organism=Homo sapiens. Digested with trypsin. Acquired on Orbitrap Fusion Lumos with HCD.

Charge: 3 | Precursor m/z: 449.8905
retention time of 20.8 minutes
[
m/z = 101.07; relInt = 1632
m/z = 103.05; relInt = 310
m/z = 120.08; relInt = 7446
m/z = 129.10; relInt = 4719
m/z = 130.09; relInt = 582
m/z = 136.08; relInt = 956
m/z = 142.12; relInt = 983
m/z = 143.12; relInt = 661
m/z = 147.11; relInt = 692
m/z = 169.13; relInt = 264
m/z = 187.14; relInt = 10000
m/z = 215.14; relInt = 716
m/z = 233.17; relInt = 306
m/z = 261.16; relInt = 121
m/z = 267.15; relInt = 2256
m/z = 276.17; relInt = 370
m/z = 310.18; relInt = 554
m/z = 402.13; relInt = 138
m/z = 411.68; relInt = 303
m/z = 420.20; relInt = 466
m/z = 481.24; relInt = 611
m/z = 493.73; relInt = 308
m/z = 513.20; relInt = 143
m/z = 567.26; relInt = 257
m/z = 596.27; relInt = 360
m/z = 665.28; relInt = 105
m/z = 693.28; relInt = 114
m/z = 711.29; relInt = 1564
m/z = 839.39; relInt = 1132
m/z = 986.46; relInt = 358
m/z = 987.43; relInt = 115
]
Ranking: {"TIFFKDDGNYK": "99%"}
Mods: none
Precursor mass error: -0.7 ppm
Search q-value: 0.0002
Protein: Green fluorescent protein (GFP, P42212)
Position in protein: 97-107
Protein's organism: Aequorea victoria
Peaks accounted for: y1 = 147.11, y2 = 310.18, y4 = 481.24, y5 = 596.27, y6 = 711.29, y7 = 839.39, y7++ = 420.20, y8 = 986.46, y8++ = 493.73, y9++ = 567.26, b2 = 215.14, y1-H2O = 129.10, y1-NH3 = 130.09, y6-H2O = 693.28, y7-NH3++ = 411.68, a2 = 187.14, int. IF-CO = 233.17, int. IF = 261.16, int. FK = 276.17, int. DDGN = 402.13, imm F = 120.08, imm Y = 136.08